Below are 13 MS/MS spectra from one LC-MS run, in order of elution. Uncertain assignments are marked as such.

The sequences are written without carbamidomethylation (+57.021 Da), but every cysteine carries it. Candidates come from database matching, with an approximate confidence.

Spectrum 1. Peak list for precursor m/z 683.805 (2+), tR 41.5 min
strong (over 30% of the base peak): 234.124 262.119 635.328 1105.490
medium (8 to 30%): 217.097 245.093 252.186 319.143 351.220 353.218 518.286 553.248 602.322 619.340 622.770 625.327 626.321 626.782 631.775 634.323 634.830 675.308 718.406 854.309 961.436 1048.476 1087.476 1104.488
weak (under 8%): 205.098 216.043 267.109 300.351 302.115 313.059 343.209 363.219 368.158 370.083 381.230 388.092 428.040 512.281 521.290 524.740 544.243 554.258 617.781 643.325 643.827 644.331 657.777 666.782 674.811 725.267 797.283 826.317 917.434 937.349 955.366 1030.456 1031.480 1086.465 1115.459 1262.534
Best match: NFGSY[+79.9663]VTHETK[+4.0251] (confidence 0.99)
PTMs: phosphorylation on Y5 and a SILAC label on K11 | Order taken from the database: T10-K11
Explained peaks: [(205.10, "internal FG"), (216.04, "imm(Y(ph))"), (234.12, "a2+"), (245.09, "b2-NH3+"), (252.19, "y2+"), (262.12, "b2+"), (267.11, "internal HE"), (302.12, "b3-NH3+"), (319.14, "b3+"), (363.22, "y3-H2O+"), (368.16, "internal THE"), (370.08, "internal GSY[+79.9663]-H2O"), (381.23, "y3+"), (388.09, "internal GSY[+79.9663]"), (518.29, "y4+"), (524.74, "y8++"), (544.24, "y9-H2O++"), (553.25, "y9++"), (617.78, "y10-H2O++"), (619.34, "y5+"), (626.78, "y10++"), (718.41, "y6+"), (961.44, "y7+"), (1030.46, "y8-H2O+"), (1048.48, "y8+"), (1087.48, "y9-H2O+"), (1105.49, "y9+")]

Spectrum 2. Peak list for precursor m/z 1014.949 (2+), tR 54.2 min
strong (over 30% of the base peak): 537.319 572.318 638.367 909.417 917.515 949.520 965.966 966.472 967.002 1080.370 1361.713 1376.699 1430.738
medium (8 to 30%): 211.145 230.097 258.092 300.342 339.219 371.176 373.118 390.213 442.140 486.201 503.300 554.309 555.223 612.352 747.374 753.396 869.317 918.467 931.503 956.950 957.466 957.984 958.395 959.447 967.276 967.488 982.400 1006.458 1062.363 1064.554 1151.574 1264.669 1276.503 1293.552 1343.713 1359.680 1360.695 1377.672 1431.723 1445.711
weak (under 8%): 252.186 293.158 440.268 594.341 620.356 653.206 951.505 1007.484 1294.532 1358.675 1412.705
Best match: IPCDS[+79.9663]PQSDPVDTPTSTK[+4.0251] (confidence 0.99)
PTMs: phosphorylation on S5 and a SILAC label on K18 | Taxon: Homo sapiens | Order taken from the database: P6-Q7, P10-V11, T17-K18
Explained peaks: [(211.15, "b2+"), (230.10, "internal PC-CO"), (252.19, "y2+"), (258.09, "internal PC"), (339.22, "y3+"), (371.18, "b3+"), (373.12, "internal PCD"), (440.27, "y4+"), (486.20, "b4+"), (537.32, "y5+"), (555.22, "b5-H3PO4+"), (620.36, "y6-H2O+"), (638.37, "y6+"), (653.21, "b5+"), (753.40, "y7+"), (909.42, "y17-H3PO4++"), (931.50, "y9-H2O+"), (949.52, "y9+"), (958.40, "y17++"), (965.97, "prec-H3PO4++"), (966.47, "prec-H3PO4++ isotope"), (982.40, "b9-H3PO4+"), (1062.36, "b9-H2O+"), (1064.55, "y10+"), (1080.37, "b9+"), (1151.57, "y11+"), (1276.50, "b11+"), (1293.55, "b12-H3PO4+"), (1358.68, "y13-H2O+"), (1359.68, "y13-NH3+"), (1376.70, "y13+"), (1445.71, "y14-H3PO4+")]

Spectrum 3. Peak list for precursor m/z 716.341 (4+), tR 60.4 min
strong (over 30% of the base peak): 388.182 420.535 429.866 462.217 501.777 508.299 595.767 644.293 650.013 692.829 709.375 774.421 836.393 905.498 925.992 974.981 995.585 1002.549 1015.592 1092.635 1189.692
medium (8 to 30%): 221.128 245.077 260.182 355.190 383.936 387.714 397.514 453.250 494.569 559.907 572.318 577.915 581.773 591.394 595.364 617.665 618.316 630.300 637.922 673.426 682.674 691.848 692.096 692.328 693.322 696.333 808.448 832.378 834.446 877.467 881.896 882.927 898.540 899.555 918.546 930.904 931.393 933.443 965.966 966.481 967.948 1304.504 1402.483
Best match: R[+6.0201]PNEDS[+79.9663]DEDEEK[+4.0251]GAVVPPVHDIYR[+6.0201] (confidence 0.90)
PTMs: a heavy SILAC label on R1, phosphorylation on S6, a SILAC label on K12 and a heavy SILAC label on R24 | Taxon: Homo sapiens | Order taken from the database: R1-P2, N3-E11, K12-V16, D21-R24
Explained peaks: [(260.18, "b2+"), (355.19, "y5++"), (453.25, "y7++"), (501.78, "y8++"), (572.32, "y4+"), (691.85, "prec-H3PO4++++"), (692.10, "prec-H3PO4++++ isotope"), (709.38, "y5+"), (808.45, "y6+"), (832.38, "b15-H3PO4++"), (905.50, "y7+"), (930.90, "b16++"), (931.39, "b8-H3PO4+"), (1002.55, "y8+"), (1304.50, "b11-H3PO4+"), (1402.48, "b11+")]

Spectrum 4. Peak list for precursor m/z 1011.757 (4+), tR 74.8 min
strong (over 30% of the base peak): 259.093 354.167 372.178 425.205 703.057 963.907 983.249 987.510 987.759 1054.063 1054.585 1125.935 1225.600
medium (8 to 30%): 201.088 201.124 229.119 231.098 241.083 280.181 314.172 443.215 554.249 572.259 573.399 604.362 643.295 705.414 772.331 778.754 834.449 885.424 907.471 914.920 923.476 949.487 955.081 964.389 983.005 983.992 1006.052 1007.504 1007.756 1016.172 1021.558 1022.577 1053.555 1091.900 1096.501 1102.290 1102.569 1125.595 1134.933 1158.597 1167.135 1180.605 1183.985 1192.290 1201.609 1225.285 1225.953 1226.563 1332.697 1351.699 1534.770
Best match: EELAEAEIIK[+4.0251]DSPDS[+79.9663]PEPPNK[+4.0251]K[+4.0251]PLVEM[+15.9949]DETPQVEK[+4.0251] (confidence 0.75); or EELAEAEIIK[+4.0251]DS[+79.9663]PDSPEPPNK[+4.0251]K[+4.0251]PLVEM[+15.9949]DETPQVEK[+4.0251] (confidence 0.25)
The fragments leave the site open.
Taxon: Homo sapiens
Explained peaks for the leading candidate: [(201.09, "internal AE"), (201.12, "internal VE-CO"), (229.12, "internal VE"), (231.10, "a2+"), (241.08, "b2-H2O+"), (259.09, "b2+"), (280.18, "y2+"), (314.17, "internal ELA"), (354.17, "b3-H2O+"), (372.18, "b3+"), (425.21, "b4-H2O+"), (443.22, "b4+"), (554.25, "b5-H2O+"), (572.26, "b5+"), (573.40, "internal PPNK[+4.0251]K[+4.0251]"), (604.36, "y5+"), (643.30, "b6+"), (703.06, "y18+++"), (705.41, "y6+"), (772.33, "b7+"), (834.45, "y7+"), (885.42, "b8+"), (907.47, "b24+++"), (949.49, "y8+"), (1007.50, "prec-NH3++++"), (1007.76, "prec-NH3++++ isotope"), (1016.17, "y26+++"), (1096.50, "y9+"), (1167.14, "y20++"), (1332.70, "b12+"), (1351.70, "b24-H2O++"), (1534.77, "y13+")]

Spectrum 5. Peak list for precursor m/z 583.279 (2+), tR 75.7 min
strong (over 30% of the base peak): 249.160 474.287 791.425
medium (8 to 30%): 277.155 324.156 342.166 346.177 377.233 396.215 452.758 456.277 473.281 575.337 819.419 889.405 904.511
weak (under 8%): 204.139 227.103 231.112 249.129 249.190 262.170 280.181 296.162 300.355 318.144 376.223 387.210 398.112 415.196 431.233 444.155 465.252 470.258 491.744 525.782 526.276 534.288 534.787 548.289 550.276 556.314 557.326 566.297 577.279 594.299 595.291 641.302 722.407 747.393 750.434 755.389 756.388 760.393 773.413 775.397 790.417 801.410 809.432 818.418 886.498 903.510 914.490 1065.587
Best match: YLS[+79.9663]FTPPEK[+4.0251] (confidence 0.99)
PTMs: phosphorylation on S3 and a SILAC label on K9 | Taxon: Homo sapiens | Order taken from the database: Y1-L2, E8-K9
Explained peaks: [(227.10, "internal PE"), (249.16, "a2+"), (262.17, "y2-H2O+"), (277.16, "b2+"), (280.18, "y2+"), (296.16, "internal TPP"), (324.16, "internal PPE"), (346.18, "b3-H3PO4+"), (377.23, "y3+"), (396.22, "y7-H3PO4++"), (444.16, "b3+"), (452.76, "y8-H3PO4++"), (456.28, "y4-H2O+"), (474.29, "y4+"), (534.29, "prec-H3PO4++"), (534.79, "prec-H3PO4++ isotope"), (557.33, "y5-H2O+"), (575.34, "y5+"), (594.30, "b5-H3PO4+"), (722.41, "y6+"), (791.43, "y7-H3PO4+"), (889.41, "y7+"), (904.51, "y8-H3PO4+")]

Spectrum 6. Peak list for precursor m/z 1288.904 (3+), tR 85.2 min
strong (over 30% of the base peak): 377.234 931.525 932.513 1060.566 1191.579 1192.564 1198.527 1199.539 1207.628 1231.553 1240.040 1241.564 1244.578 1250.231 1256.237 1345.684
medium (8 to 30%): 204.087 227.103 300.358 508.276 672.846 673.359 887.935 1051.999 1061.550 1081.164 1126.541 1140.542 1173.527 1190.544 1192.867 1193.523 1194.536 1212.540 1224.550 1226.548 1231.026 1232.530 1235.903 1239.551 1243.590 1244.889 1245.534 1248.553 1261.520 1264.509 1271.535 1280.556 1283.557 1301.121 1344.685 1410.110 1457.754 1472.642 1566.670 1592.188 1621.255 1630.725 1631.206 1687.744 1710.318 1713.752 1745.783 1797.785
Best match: ANTS[+79.9663]GDFEK[+4.0251]DDDAYK[+4.0251]TEDSDDIHFEPVVQMPEK[+4.0251] (confidence 0.60); or ANT[+79.9663]SGDFEK[+4.0251]DDDAYK[+4.0251]TEDSDDIHFEPVVQMPEK[+4.0251] (confidence 0.30)
The fragments leave the site open.
Explained peaks for the leading candidate: [(377.23, "y3+"), (508.28, "y4+"), (672.85, "y11++"), (887.94, "y15++"), (931.53, "y8+"), (1052.00, "y18-NH3++"), (1060.57, "y9+"), (1126.54, "y19++"), (1193.52, "y30+++"), (1207.63, "y10+"), (1243.59, "y21++"), (1256.24, "prec-H3PO4+++"), (1280.56, "b23-H3PO4++"), (1301.12, "y22++"), (1344.69, "y11+"), (1345.68, "y11+ isotope"), (1457.75, "y12+")]

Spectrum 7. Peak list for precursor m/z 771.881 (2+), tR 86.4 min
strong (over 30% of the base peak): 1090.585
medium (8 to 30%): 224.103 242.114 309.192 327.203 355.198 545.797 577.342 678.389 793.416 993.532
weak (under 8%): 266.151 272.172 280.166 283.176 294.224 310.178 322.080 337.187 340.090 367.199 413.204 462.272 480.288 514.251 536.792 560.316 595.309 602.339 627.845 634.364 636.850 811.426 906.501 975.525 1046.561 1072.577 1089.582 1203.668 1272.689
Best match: ATS[+79.9663]LPSLDTPGELR[+6.0201] (confidence 0.95)
PTMs: phosphorylation on S3 and a heavy SILAC label on R14 | Taxon: Homo sapiens | Order taken from the database: A1-S3, G11-E12, L13-R14
Explained peaks: [(242.11, "b3-H3PO4+"), (294.22, "y2+"), (322.08, "b3-H2O+"), (340.09, "b3+"), (355.20, "b4-H3PO4+"), (413.20, "internal PSLD"), (462.27, "y4-H2O+"), (480.29, "y4+"), (514.25, "internal PSLDT"), (536.79, "y10-H2O++"), (545.80, "y10++"), (560.32, "y5-NH3+"), (577.34, "y5+"), (602.34, "y11++"), (636.85, "y12-H3PO4++"), (678.39, "y6+"), (793.42, "y7+"), (906.50, "y8+"), (975.53, "y9-H2O+"), (993.53, "y9+"), (1072.58, "y10-H2O+"), (1090.59, "y10+"), (1203.67, "y11+"), (1272.69, "y12-H3PO4+")]

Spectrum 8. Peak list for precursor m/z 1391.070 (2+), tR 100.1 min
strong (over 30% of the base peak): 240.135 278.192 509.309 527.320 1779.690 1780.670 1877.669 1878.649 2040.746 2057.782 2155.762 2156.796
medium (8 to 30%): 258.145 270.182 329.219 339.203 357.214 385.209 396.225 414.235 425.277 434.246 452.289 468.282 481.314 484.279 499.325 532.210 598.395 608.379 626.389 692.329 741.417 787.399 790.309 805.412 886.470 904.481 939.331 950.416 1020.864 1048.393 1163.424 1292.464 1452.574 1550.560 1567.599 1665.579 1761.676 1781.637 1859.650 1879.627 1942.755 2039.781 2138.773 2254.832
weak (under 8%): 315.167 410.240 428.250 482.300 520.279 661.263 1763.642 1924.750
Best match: GSLVGLVDYPDDEEEDEEEESS[+79.9663]PR[+6.0201] (confidence 0.95)
PTMs: phosphorylation on S22 and a heavy SILAC label on R24 | Taxon: Homo sapiens | Order taken from the database: G1-L3, P10-D11, E20-S22, P23-R24
Explained peaks: [(240.14, "b3-H2O+"), (258.15, "b3+"), (270.18, "internal LVG"), (278.19, "y2+"), (329.22, "a4+"), (339.20, "b4-H2O+"), (357.21, "b4+"), (385.21, "internal GLVD"), (396.23, "b5-H2O+"), (414.24, "b5+"), (434.25, "y4-H3PO4+"), (499.33, "a6+"), (509.31, "b6-H2O+"), (527.32, "b6+"), (598.40, "a7+"), (608.38, "b7-H2O+"), (626.39, "b7+"), (661.26, "y5+"), (692.33, "y6-H3PO4+"), (741.42, "b8+"), (790.31, "y6+"), (886.47, "b9-H2O+"), (904.48, "b9+"), (939.33, "y15++"), (950.42, "y8-H3PO4+"), (1020.86, "y16++"), (1048.39, "y8+"), (1163.42, "y9+"), (1292.46, "y10+"), (1452.57, "y12-H3PO4+"), (1550.56, "y12+"), (1567.60, "y13-H3PO4+"), (1665.58, "y13+"), (1779.69, "y15-H3PO4+"), (1859.65, "y15-H2O+"), (1877.67, "y15+"), (1942.76, "y16-H3PO4+"), (2057.78, "y17-H3PO4+"), (2155.76, "y17+"), (2254.83, "y18+")]

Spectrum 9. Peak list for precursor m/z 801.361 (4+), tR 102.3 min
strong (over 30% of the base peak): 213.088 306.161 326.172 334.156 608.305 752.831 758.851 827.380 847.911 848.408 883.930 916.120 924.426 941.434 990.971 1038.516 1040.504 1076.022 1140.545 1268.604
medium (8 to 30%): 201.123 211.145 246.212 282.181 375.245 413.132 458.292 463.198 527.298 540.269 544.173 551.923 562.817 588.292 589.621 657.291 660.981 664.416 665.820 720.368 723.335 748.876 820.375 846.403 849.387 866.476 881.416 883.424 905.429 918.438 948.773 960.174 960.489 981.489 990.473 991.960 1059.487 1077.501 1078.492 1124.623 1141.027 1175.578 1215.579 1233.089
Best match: FWEVIS[+79.9663]DEHGIDPTGTYHGDSDLQLER[+6.0201] (confidence 0.90)
PTMs: phosphorylation on S6 and a heavy SILAC label on R27 | Order taken from the database: F1-W2, V4-H9, G10-I11, P13-Y17, S21-D22, L23-R27
Explained peaks: [(306.16, "a2+"), (334.16, "b2+"), (463.20, "b3+"), (588.29, "y10++"), (664.42, "y5+"), (847.91, "y15++"), (848.41, "y15++ isotope"), (866.48, "y7+"), (905.43, "y16++"), (981.49, "y8+"), (990.47, "y18++"), (1038.52, "y9+"), (1175.58, "y10+")]

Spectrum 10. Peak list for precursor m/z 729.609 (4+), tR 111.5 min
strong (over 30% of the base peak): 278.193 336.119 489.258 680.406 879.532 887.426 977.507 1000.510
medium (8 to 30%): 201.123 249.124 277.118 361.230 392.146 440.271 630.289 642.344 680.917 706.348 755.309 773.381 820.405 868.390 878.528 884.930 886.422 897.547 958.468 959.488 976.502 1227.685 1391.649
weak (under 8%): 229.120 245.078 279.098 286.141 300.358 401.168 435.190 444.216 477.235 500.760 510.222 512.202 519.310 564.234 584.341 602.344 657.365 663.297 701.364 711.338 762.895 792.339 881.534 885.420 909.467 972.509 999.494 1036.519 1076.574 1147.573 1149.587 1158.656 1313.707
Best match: K[+4.0251]PPEADMNIFEDIGDYVPSTTK[+4.0251]T[+79.9663]PR[+6.0201] (confidence 0.85)
PTMs: a SILAC label on K1, a SILAC label on K22, phosphorylation on T23 and a heavy SILAC label on R25 | Taxon: Homo sapiens | Order taken from the database: K1-D6, G14-Y16, P18-T23, P24-R25
Explained peaks: [(201.12, "internal DI-CO"), (229.12, "internal DI"), (245.08, "internal ED"), (249.12, "internal FE-CO"), (277.12, "internal FE"), (278.19, "y2+"), (279.10, "internal DY"), (286.14, "internal DIG"), (336.12, "internal GDY"), (361.23, "y3-H3PO4+"), (392.15, "internal FED"), (401.17, "internal DIGD"), (435.19, "internal GDYV"), (440.27, "y8-H3PO4++"), (444.22, "b8++"), (489.26, "y8++"), (500.76, "b9++"), (510.22, "internal PPEAD"), (519.31, "internal PSTTK[+4.0251]"), (642.34, "b6+"), (657.37, "y12-H3PO4++"), (706.35, "y12++"), (762.90, "y13++"), (773.38, "b7+"), (820.41, "y14++"), (879.53, "y8-H3PO4+"), (884.93, "y15++"), (887.43, "b8+"), (909.47, "y16-H3PO4++"), (958.47, "y16++"), (972.51, "a9+"), (977.51, "y8+"), (1000.51, "b9+"), (1076.57, "y9+"), (1147.57, "b10+"), (1313.71, "y12-H3PO4+"), (1391.65, "b12+")]

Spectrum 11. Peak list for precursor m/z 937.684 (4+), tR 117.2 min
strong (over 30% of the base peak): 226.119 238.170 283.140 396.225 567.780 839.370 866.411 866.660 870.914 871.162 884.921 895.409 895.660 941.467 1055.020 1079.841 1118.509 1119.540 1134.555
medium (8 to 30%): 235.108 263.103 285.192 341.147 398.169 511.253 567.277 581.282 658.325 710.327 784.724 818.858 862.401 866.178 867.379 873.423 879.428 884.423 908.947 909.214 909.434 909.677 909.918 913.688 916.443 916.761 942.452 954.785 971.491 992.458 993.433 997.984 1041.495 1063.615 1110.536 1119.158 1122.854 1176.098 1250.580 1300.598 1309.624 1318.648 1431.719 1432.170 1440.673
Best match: LGPQNFIDETS[+79.9663]DIENLLK[+4.0251]EEEDYK[+4.0251]EENNDSK[+4.0251] (confidence 0.60); or LGPQNFIDET[+79.9663]SDIENLLK[+4.0251]EEEDYK[+4.0251]EENNDSK[+4.0251] (confidence 0.40)
The fragments leave the site open.
Taxon: Homo sapiens
Explained peaks for the leading candidate: [(238.17, "y2+"), (283.14, "internal GPQ"), (396.23, "b4+"), (567.78, "y9++"), (581.28, "y5+"), (710.33, "y6+"), (818.86, "y13++"), (839.37, "y7+"), (884.92, "y14++"), (941.47, "y15++"), (971.49, "y8+"), (993.43, "y24+++"), (1055.02, "y17++"), (1110.54, "y18-H2O++"), (1119.54, "y18++"), (1134.56, "y9+"), (1176.10, "y19++"), (1318.65, "y22-H3PO4++"), (1440.67, "y24-H3PO4++")]

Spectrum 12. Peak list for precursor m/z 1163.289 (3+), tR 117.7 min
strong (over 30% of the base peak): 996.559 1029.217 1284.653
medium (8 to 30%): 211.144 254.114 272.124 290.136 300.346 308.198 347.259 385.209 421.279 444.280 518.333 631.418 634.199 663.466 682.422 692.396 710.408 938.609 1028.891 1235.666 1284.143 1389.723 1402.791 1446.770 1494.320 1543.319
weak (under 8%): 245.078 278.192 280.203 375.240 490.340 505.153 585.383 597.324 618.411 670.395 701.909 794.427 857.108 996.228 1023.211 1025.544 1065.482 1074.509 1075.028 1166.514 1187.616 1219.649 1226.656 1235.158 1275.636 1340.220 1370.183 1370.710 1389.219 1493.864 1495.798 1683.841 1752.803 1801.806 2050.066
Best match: TSTLPPLPLPPLLPGDDDMDS[+79.9663]PK[+4.0251]ETLPSK[+4.0251]PVK[+4.0251] (confidence 0.85)
PTMs: phosphorylation on S21, a SILAC label on K23, a SILAC label on K29 and a SILAC label on K32 | Taxon: Homo sapiens | Order taken from the database: T1-T3, P8-L9, P14-D20, P22-L26, P27-K29, P30-K32
Explained peaks: [(272.12, "b3-H2O+"), (290.14, "b3+"), (308.20, "internal LPP"), (347.26, "y3+"), (385.21, "b4-H2O+"), (421.28, "internal LPPL"), (518.33, "internal PPLPL"), (597.32, "b6+"), (618.41, "y11++"), (631.42, "internal PLPPLL"), (663.47, "y6+"), (692.40, "b7-H2O+"), (701.91, "y12++"), (710.41, "b7+"), (1025.54, "y19-H3PO4++"), (1074.51, "y19++"), (1187.62, "y21++"), (1235.67, "y23-H3PO4++"), (1275.64, "y23-H2O++"), (1284.65, "y23++"), (1389.72, "y25++"), (1402.79, "y12+"), (1494.32, "y28-H3PO4++"), (1543.32, "y28++"), (2050.07, "y19-H3PO4+")]

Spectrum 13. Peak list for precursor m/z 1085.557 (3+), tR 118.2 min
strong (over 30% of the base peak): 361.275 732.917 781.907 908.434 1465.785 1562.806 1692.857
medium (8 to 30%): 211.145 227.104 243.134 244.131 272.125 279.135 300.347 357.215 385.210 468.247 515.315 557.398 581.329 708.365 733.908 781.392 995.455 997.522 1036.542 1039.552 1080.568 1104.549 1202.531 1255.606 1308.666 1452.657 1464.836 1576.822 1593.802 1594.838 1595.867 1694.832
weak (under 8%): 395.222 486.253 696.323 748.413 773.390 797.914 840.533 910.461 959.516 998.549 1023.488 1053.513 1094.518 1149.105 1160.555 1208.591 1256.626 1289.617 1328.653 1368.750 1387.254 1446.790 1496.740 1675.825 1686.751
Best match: DGVLTLANNVT[+79.9663]PAK[+4.0251]DVPPLSETEAT[+79.9663]PVPIK[+4.0251] (confidence 0.65); or DGVLTLANNVT[+79.9663]PAK[+4.0251]DVPPLSET[+79.9663]EATPVPIK[+4.0251] (confidence 0.20); or DGVLTLANNVT[+79.9663]PAK[+4.0251]DVPPLS[+79.9663]ETEATPVPIK[+4.0251] (confidence 0.05)
The fragments leave the site open.
Taxon: Homo sapiens
Explained peaks for the leading candidate: [(211.15, "internal PL"), (244.13, "a3+"), (272.13, "b3+"), (357.22, "a4+"), (361.28, "y3+"), (385.21, "b4+"), (468.25, "b5-H2O+"), (486.25, "b5+"), (515.32, "internal PAK[+4.0251]DV"), (557.40, "y5+"), (581.33, "b6-H2O+"), (732.92, "y14-H3PO4++"), (748.41, "b15-H3PO4++"), (773.39, "y14-NH3++"), (781.91, "y14++"), (997.52, "b10+"), (1039.55, "y9+"), (1080.57, "b11-H3PO4+"), (1255.61, "y11+"), (1328.65, "y24++"), (1464.84, "y14-H3PO4+"), (1562.81, "y14+"), (1593.80, "b15+"), (1675.83, "b16-NH3+"), (1692.86, "b16+")]

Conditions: The sample material stems from Homo sapiens. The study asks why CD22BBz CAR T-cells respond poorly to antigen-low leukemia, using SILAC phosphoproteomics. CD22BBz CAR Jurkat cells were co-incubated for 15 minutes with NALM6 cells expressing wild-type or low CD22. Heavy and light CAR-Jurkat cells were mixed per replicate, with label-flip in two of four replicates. The sample: strain: Jurkat (CD22BBz CAR clone) co-incubated with NALM6; material: cells; time: 15 min co-incubation; extract: phosphopeptides (TiO2 and Fe-NTA enrichment); fraction: high pH fraction 11. Digest: trypsin. Instrument and fragmentation method: Q Exactive HF-X, HCD.